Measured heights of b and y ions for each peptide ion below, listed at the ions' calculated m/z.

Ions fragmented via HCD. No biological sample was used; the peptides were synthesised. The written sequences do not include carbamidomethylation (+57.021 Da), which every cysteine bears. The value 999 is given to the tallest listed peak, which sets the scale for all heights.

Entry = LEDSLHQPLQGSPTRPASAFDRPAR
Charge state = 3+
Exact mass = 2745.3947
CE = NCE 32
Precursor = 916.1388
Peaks
175.119 [34] [y1]
243.134 [69] [b2]
250.159 [34] [y4²⁺]
343.209 [172] [y3]
358.161 [69] [b3]
445.193 [103] [b4]
499.310 [344] [y4]
544.286 [34] [y10²⁺]
558.277 [34] [b5]
695.336 [276] [b6]
721.387 [34] [y13²⁺]
793.413 [103] [y15²⁺]
823.394 [379] [b7]
830.426 [69] [b15²⁺]
857.443 [69] [y16²⁺]
914.471 [34] [b17²⁺]
962.511 [999] [y18²⁺]
1026.540 [379] [y19²⁺]
1087.564 [103] [y10]
1095.070 [207] [y20²⁺]
1124.553 [103] [b21²⁺]

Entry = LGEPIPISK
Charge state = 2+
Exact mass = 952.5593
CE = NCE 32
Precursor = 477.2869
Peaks
147.113 [10] [y1]
171.113 [310] [b2]
234.145 [170] [y2]
300.155 [90] [b3]
327.713 [70] [y6²⁺]
347.229 [20] [y3]
397.208 [30] [b4]
444.282 [999] [y4]
510.292 [10] [b5]
557.366 [40] [y5]
607.345 [10] [b6]
654.419 [410] [y6]
783.461 [20] [y7]
840.483 [170] [y8]

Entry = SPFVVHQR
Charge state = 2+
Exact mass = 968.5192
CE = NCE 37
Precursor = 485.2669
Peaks
175.119 [260] [y1]
185.092 [400] [b2]
270.156 [40] [y4²⁺]
303.178 [200] [y2]
319.690 [50] [y5²⁺]
332.160 [360] [b3]
393.224 [70] [y6²⁺]
431.229 [70] [b4]
440.236 [500] [y3]
441.751 [120] [y7²⁺]
539.305 [999] [y4]
638.373 [929] [y5]
785.442 [889] [y6]
795.415 [20] [b7]
882.494 [50] [y7]

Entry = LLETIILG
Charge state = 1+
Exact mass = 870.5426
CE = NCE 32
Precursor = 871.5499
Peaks
227.175 [721] [b2]
356.218 [333] [b3]
457.266 [999] [b4]
570.350 [652] [b5]
683.434 [180] [b6]

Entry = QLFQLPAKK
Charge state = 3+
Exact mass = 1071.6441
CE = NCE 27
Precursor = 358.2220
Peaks
147.113 [110] [y1]
222.152 [230] [y4²⁺]
242.150 [60] [b2]
275.208 [140] [y2]
278.694 [50] [y5²⁺]
342.724 [30] [y6²⁺]
346.245 [120] [y3]
389.218 [130] [b3]
416.258 [190] [y7²⁺]
443.298 [999] [y4]
463.777 [30] [b8²⁺]
472.800 [20] [y8²⁺]
517.277 [60] [b4]
556.382 [250] [y5]
684.440 [70] [y6]
831.509 [20] [y7]

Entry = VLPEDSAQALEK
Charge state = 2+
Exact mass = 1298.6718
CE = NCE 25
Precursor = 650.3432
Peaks
213.160 [50] [b2]
544.267 [999] [y10²⁺]
600.809 [30] [y11²⁺]
861.431 [40] [y8]
990.474 [20] [y9]
1087.527 [140] [y10]

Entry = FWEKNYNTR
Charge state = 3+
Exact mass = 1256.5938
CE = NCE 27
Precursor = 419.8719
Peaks
175.119 [90] [y1]
276.167 [180] [y2]
277.140 [20] [y4²⁺]
334.155 [170] [b2]
390.210 [380] [y3]
398.209 [340] [y6²⁺]
462.730 [460] [y7²⁺]
542.248 [10] [b8²⁺]
553.273 [380] [y4]
555.770 [999] [y8²⁺]
667.316 [729] [y5]
705.336 [30] [b5]
795.411 [270] [y6]
924.453 [120] [y7]

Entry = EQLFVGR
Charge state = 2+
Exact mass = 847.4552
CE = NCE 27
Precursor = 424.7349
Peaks
175.119 [70] [y1]
232.140 [609] [y2]
239.642 [30] [y4²⁺]
258.108 [180] [b2]
296.184 [30] [y5²⁺]
331.209 [669] [y3]
371.193 [30] [b3]
478.277 [999] [y4]
591.361 [899] [y5]
719.420 [20] [y6]

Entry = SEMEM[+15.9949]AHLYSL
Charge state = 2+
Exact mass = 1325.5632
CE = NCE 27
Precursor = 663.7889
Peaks
110.071 [10] [imm. H]
132.102 [230] [y1]
217.082 [999] [b2]
219.134 [739] [y2]
348.122 [120] [b3]
382.197 [80] [y3]
416.652 [20] [b7²⁺]
473.194 [50] [b8²⁺]
477.165 [60] [b4]
554.726 [60] [b9²⁺]
555.752 [200] [y9²⁺]
598.242 [90] [b10²⁺]
632.340 [110] [y5]
695.237 [40] [b6]
703.377 [110] [y6]
832.296 [140] [b7]
850.413 [230] [y7]
945.380 [260] [b8]
979.455 [460] [y8]
1108.444 [470] [b9]
1110.496 [609] [y9]
1195.476 [90] [b10]

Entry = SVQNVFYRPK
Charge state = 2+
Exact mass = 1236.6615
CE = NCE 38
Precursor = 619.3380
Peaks
147.113 [100] [y1]
187.108 [210] [b2]
244.166 [180] [y2]
315.166 [130] [b3]
355.703 [50] [y5²⁺]
400.267 [170] [y3]
429.209 [80] [b4]
528.278 [50] [b5]
563.330 [370] [y4]
710.398 [999] [y5]
809.467 [400] [y6]
923.510 [659] [y7]
1051.568 [430] [y8]

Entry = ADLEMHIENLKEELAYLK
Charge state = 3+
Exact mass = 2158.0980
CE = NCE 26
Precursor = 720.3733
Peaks
147.113 [421] [y1]
187.071 [187] [b2]
260.197 [219] [y2]
300.155 [296] [b3]
423.260 [109] [y3]
429.198 [359] [b4]
494.297 [94] [y4]
497.284 [125] [y8²⁺]
527.237 [47] [b9²⁺]
553.826 [62] [y9²⁺]
560.238 [47] [b5]
607.381 [94] [y5]
610.848 [219] [y10²⁺]
675.369 [234] [y11²⁺]
697.297 [203] [b6]
712.348 [172] [b12²⁺]
731.911 [406] [y12²⁺]
736.424 [187] [y6]
776.869 [125] [b13²⁺]
800.441 [827] [y13²⁺]
810.381 [140] [b7]
833.411 [62] [b14²⁺]
865.467 [624] [y7]
865.961 [999] [y14²⁺]
868.930 [203] [b15²⁺]
930.482 [687] [y15²⁺]
939.424 [187] [b8]
950.461 [328] [b16²⁺]
987.024 [453] [y16²⁺]
993.562 [172] [y8]
1007.004 [125] [b17²⁺]
1044.538 [62] [y17²⁺]
1053.467 [187] [b9]
1106.646 [31] [y9]
1166.551 [421] [b10]
1220.688 [47] [y10]
1349.731 [78] [y11]
1462.815 [47] [y12]

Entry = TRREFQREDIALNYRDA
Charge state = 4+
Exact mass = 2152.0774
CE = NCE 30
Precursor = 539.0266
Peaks
205.082 [20] [y2]
207.632 [20] [b3²⁺]
258.156 [20] [b2]
272.154 [30] [b4²⁺]
361.183 [20] [y3]
368.528 [10] [b8³⁺]
376.190 [20] [y6²⁺]
406.871 [999] [b9³⁺]
444.565 [50] [b10³⁺]
468.251 [120] [y8²⁺]
505.939 [90] [b12³⁺]
524.246 [90] [y4]
543.953 [110] [b13³⁺]
609.802 [10] [b9²⁺]
638.289 [170] [y5]
666.344 [10] [b10²⁺]
701.863 [30] [b11²⁺]
751.373 [70] [y6]
805.900 [20] [y13²⁺]
815.426 [10] [b13²⁺]
822.410 [40] [y7]
935.495 [160] [y8]

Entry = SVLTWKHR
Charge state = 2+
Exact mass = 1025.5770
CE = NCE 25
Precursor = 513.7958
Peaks
175.119 [230] [y1]
187.108 [440] [b2]
300.192 [150] [b3]
312.178 [360] [y2]
313.680 [30] [y4²⁺]
364.204 [220] [y5²⁺]
401.239 [110] [b4]
420.746 [999] [y6²⁺]
440.273 [210] [y3]
470.280 [90] [y7²⁺]
587.319 [40] [b5]
626.352 [320] [y4]
715.414 [40] [b6]
727.400 [539] [y5]
840.484 [529] [y6]
852.473 [20] [b7]

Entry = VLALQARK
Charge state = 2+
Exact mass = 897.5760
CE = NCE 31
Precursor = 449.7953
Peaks
147.113 [10] [y1]
213.160 [290] [b2]
284.197 [120] [b3]
303.214 [10] [y2]
308.200 [60] [y5²⁺]
343.719 [160] [y6²⁺]
374.251 [60] [y3]
400.261 [180] [y7²⁺]
502.310 [240] [y4]
615.394 [280] [y5]
686.431 [999] [y6]
799.515 [160] [y7]